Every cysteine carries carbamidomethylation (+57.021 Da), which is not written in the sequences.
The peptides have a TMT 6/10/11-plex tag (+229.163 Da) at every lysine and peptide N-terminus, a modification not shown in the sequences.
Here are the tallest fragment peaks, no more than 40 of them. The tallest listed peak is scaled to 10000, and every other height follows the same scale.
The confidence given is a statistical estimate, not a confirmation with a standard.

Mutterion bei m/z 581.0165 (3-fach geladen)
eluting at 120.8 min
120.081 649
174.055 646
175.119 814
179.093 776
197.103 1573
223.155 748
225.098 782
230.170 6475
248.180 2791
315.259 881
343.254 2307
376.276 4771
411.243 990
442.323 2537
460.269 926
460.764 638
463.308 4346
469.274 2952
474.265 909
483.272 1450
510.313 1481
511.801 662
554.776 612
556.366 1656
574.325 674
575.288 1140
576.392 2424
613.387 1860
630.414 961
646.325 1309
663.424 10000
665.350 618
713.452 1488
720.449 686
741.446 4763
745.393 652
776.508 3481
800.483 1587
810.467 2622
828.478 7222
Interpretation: LVNGQSHISLSK (firm)
Elemental formula: C71[13C]8H135N19[15N]2O22
Calculated monoisotopic mass: 1740.0300 Da
Bond coverage: 11 of 11
Order not shown by the fragments: none
Labelled peaks: 376.276 y(1), 463.308 y(2), 576.392 y(3), 663.424 y(4), 776.508 y(5), 343.254 b(1), 442.323 b(2), 556.366 b(3), 613.387 b(4), 741.446 b(5), 828.478 b(6), 483.272 b(7)²⁺, 223.155 y(2)-H2O²⁺, 810.467 b(6)-H2O, 474.265 b(7)-H2O²⁺, 574.325 b(9)-H2O²⁺, 315.259 a(1), 713.452 a(5), 800.483 a(6), 197.103 int SH-CO, 225.098 int SH, 230.170 whole tag

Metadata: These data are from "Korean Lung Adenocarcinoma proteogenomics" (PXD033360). This sample is of Homo sapiens origin. The sample: material: lung tissue; clinical group: never-smoker lung adenocarcinoma without EGFR or ALK alteration; extract: tryptic peptides, high-pH reversed-phase fraction, global proteome; fraction: 19. Digestion of the proteins employed trypsin. Acquired on Q Exactive with HCD.